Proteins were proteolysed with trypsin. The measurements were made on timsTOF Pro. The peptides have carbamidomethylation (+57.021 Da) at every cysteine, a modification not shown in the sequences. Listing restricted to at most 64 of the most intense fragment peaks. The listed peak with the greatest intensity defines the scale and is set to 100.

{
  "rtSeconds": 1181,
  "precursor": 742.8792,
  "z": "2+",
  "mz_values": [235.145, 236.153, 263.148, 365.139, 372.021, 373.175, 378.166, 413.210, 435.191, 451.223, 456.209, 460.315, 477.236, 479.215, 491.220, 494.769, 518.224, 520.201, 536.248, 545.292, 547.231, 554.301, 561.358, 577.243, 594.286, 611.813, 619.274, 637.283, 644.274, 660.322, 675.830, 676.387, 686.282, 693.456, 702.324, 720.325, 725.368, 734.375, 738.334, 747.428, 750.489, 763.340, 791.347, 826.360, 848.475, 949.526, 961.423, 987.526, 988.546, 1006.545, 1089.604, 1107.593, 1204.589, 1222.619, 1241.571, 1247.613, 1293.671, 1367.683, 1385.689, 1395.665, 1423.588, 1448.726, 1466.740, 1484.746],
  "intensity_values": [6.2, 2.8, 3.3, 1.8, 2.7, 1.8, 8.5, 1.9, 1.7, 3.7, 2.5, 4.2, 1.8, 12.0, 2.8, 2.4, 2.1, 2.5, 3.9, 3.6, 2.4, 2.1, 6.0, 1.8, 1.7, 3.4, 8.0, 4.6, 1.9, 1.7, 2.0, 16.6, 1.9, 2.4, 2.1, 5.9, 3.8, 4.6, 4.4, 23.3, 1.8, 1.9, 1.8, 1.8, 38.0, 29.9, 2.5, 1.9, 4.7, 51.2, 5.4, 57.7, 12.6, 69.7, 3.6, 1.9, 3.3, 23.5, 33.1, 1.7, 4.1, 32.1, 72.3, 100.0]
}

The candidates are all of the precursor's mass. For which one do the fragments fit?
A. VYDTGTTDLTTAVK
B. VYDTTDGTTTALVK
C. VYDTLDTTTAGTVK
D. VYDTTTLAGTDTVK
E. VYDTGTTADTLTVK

E = VYDTGTTADTLTVK. The b and y ions that match come to 13 for A, 8 for B, 8 for C, 8 for D and 16 for E.

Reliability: high, 99%
What each peak is:
a2	235.145
b3	378.166
a4	451.223
y4	460.315
b4	479.215
y10-18^2	494.769
b5-18	518.224
y11-18^2	545.292
y11^2	554.301
y5	561.358
y12^2	611.813
b6-18	619.274
b6	637.283
y6	676.387
b7-18	720.325
b7	738.334
y7	747.428
y8	848.475
y9	949.526
y10	1006.545
y11	1107.593
y12	1222.619
y13-18	1367.683
y13	1385.689
p	1484.746